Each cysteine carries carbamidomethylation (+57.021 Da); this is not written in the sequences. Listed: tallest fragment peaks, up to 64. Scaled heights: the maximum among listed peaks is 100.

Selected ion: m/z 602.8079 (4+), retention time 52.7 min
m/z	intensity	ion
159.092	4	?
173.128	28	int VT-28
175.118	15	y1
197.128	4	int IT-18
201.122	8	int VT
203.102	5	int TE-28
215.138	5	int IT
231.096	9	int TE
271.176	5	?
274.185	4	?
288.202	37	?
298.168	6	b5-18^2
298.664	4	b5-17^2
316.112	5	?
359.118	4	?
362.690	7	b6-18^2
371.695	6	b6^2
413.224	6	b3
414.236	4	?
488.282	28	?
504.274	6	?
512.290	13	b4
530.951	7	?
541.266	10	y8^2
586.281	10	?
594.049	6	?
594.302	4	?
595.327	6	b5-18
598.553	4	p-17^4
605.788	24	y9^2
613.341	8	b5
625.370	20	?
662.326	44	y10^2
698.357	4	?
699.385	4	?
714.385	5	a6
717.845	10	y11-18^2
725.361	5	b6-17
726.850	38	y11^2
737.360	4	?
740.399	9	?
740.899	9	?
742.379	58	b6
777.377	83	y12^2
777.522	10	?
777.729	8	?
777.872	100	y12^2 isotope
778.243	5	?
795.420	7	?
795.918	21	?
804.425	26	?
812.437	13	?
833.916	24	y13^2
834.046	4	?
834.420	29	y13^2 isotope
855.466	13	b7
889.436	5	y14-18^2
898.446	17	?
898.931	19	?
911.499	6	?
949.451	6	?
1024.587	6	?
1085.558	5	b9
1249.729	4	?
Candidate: QRQVTEITEIEEEYEISRR
Match probability: 0.99
Next best: none in contention
Mods: none
Formula: C101H166N30O38
Error: +1.9 ppm
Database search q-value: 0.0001
Species: Mus musculus
Measured neutral mass: 2407.202 Da

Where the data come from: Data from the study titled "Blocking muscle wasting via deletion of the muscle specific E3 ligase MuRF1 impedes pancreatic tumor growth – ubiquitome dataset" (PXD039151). Sample from Mus musculus. Experimental condition: material: tibialis anterior muscle (pooled); extract: diGly (K-ε-GG) ubiquitin remnant peptide enrichment. Enzymatic digestion was performed using trypsin. The fragmentation method was HCD, and the measurements were made on Orbitrap Fusion Lumos.